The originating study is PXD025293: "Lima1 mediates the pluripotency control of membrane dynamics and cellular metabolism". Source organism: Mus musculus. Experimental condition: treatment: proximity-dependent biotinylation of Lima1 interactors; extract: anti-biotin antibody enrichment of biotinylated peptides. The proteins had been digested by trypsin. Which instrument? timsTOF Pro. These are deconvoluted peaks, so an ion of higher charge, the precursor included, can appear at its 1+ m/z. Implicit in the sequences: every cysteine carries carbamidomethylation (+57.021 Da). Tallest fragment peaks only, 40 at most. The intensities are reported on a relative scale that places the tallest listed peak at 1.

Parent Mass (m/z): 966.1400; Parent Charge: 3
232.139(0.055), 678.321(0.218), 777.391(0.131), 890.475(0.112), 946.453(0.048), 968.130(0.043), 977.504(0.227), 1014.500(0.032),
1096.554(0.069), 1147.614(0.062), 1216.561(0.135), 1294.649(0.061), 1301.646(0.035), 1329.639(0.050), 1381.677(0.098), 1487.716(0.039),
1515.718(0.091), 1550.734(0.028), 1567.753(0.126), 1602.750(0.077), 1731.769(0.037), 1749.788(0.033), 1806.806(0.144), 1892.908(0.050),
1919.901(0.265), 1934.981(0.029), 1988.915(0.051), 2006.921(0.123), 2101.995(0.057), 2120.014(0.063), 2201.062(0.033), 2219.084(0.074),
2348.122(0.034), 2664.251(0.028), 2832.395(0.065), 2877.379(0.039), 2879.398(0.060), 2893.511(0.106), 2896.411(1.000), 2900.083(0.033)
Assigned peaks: 232.139 -> y2 | 678.321 -> y6 | 777.391 -> y7 | 890.475 -> y8 | 977.504 -> y9 | 1147.614 -> y11 | 1294.649 -> y12 | 1381.677 -> y13 | 1567.753 -> y14 | 1014.500 -> b9 | 1216.561 -> b11 | 1329.639 -> b12 | 1515.718 -> b13 | 1602.750 -> b14 | 1749.788 -> b15 | 1806.806 -> b16 | 1919.901 -> b17 | 2006.921 -> b18 | 2120.014 -> b19 | 2219.084 -> b20 | 2348.122 -> b21 | 1550.734 -> y14-NH3 | 1731.769 -> b15-H2O | 1988.915 -> b18-H2O | 2101.995 -> b19-H2O | 2201.062 -> b20-H2O | 1301.646 -> a12 | 1487.716 -> a13
Top candidate: LQGTHYSVQSDIWSM[Oxidation]GLSLVEM[Oxidation]AVGR (confidence 99%)
Mods: oxidation on M15 and oxidation on M22
Monoisotopic mass: 2895.3895 Da
Error: +3.0 ppm
Explained intensity: 61%
Backbone bonds with an ion: 13 of 25
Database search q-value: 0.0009
Protein's organism: Mus musculus
Measured neutral mass: 2895.398 Da